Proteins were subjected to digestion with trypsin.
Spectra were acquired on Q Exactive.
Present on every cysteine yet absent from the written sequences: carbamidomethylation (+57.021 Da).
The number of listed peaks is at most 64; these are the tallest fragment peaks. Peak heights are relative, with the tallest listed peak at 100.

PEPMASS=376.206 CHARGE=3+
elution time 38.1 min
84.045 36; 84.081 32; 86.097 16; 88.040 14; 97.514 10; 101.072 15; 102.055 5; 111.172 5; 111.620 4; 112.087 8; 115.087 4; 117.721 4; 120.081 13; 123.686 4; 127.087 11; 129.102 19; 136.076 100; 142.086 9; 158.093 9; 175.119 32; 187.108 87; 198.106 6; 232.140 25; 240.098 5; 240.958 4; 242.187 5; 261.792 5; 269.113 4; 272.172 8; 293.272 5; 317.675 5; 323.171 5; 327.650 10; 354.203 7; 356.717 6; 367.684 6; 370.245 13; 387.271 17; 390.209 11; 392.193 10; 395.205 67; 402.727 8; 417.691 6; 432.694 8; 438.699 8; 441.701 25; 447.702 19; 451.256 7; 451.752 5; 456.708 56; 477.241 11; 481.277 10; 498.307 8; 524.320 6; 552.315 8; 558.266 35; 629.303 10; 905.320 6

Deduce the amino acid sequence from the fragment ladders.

Taking the precursor at m/z 376.206 with its charge of 3+, we get a neutral mass of 1125.596 Da.

y series, read from the C-terminus, beginning at water plus a proton (19.018):
y1 175.119: +156.101 = R
y2 232.140: +57.021 = G
y3 395.205: +163.065 = Y
y4 558.266: +163.061 = Y
y5 629.303: +71.037 = A
Delta (MH+ - last y): 497.30 = an unassigned stretch

From the N-terminus, the b series, with one proton (1.007) as its origin:
b2 242.187: +241.180 = possibly K + L/I
b3 370.245: +128.058 = Q
b4 498.307: +128.062 = Q

What the steps support is <241.180>QQAYYGR; they leave the rest open.

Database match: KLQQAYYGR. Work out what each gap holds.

- KL: calculated 241.179, observed 241.180
The whole peptide comes to 1125.593 Da, against 1125.596 measured.

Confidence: very high, 99%
Annotation: {"175.119": "y1", "232.140": "y2", "395.205": "y3", "198.106": "y3^2+", "558.266": "y4", "629.303": "y5", "242.187": "b2", "370.245": "b3", "498.307": "b4", "158.093": "y1-NH3", "481.277": "b4-NH3", "552.315": "b5-NH3", "84.045": "Imm-Q-NH3", "84.081": "Imm-K-NH3", "86.097": "Imm-L/I", "101.072": "Imm-Q", "112.087": "Imm-R-NH3", "136.076": "Imm-Y"}